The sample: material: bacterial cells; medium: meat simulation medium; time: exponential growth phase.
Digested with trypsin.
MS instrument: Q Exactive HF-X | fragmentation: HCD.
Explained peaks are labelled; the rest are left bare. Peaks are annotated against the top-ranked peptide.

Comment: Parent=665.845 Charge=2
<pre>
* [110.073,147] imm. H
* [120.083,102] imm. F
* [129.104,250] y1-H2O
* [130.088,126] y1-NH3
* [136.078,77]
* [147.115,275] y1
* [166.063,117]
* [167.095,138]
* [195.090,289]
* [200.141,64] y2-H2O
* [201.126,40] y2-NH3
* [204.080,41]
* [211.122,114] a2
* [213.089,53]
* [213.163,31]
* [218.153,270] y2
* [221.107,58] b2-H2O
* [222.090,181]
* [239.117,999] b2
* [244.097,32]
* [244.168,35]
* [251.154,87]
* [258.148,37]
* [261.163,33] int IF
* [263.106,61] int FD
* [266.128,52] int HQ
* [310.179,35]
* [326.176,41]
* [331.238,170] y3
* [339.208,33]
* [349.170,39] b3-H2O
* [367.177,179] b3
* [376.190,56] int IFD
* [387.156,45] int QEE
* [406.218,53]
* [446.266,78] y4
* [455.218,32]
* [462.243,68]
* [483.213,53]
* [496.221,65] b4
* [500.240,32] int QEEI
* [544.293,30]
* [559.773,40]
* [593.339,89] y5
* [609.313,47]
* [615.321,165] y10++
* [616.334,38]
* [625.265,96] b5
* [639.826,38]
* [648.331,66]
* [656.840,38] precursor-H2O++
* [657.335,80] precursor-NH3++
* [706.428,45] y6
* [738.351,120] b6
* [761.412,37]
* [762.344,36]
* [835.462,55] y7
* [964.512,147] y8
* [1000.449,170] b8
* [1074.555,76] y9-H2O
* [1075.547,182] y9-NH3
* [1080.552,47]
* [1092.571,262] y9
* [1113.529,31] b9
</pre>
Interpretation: THQEEIFDIAK (very high, 99%)
Mods: none
Observed mass: 1329.675 Da